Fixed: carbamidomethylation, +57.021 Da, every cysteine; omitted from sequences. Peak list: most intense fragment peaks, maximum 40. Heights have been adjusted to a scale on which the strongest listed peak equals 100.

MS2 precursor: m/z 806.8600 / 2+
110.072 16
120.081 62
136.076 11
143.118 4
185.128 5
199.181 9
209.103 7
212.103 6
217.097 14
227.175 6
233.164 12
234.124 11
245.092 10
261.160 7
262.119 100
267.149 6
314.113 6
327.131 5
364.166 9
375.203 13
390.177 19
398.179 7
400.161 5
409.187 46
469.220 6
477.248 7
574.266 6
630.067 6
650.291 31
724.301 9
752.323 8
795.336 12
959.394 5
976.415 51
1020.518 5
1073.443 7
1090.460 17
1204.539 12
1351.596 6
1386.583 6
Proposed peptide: FNFLN[Deamidated]PNDPYHAY
Chance of being right: 80%
Not ruled out: FNFLNPNDPYHAY isolated at M+1 (prob. 10%)
Source protein: Splicing factor 3A subunit 1 (SF3A1, Q15459) | Organism: Homo sapiens | Measured neutral mass: 1611.705 Da
Annotation, assuming the first:
ion	m/z
y3	390.18
y5	650.29
y8	976.42
y11	1351.60
b2	262.12
b3	409.19
y8-NH3	959.39
b2-NH3	245.09
a2	234.12
int HA	209.10
int PN	212.10
int FL-CO	233.16
int FL	261.16
int N[Deamidated]PN	327.13
int NFL	375.20
int PYH	398.18
int PYHA	469.22
int PNDPYH	724.30
H immonium	110.07
F immonium	120.08
Y immonium	136.08

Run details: The sample was prepared from Homo sapiens. Experimental condition: material: formalin-fixed paraffin-embedded tumor tissue; clinical group: diffuse large B-cell lymphoma; mixed: patient tumor and super-SILAC cell line standard; extract: tryptic peptides, strong anion exchange fractionation. MS/MS fragmentation: HCD.